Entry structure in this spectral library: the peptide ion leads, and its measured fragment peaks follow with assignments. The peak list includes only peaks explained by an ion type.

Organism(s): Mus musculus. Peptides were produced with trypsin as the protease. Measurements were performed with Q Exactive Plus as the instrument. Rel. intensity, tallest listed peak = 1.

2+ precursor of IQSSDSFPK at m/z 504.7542
70.07|0.20 = P immonium
84.04|0.10 = Q-NH3 immonium
84.08|0.20 = K-NH3 immonium
86.10|1.00 = L/I immonium
88.04|0.03 = D immonium
101.07|0.07 = Q immonium
120.08|0.07 = F immonium
129.10|0.29 = y1-H2O
130.09|0.05 = y1-NH3
147.11|0.11 = y1
225.12|0.07 = b2-NH3
226.15|0.04 = y2-H2O
242.15|0.08 = b2
244.17|0.30 = y2
478.26|0.05 = y4
680.32|0.04 = y6
767.35|0.22 = y7
878.39|0.06 = y8-NH3
895.41|0.03 = y8
P(correct): 0.99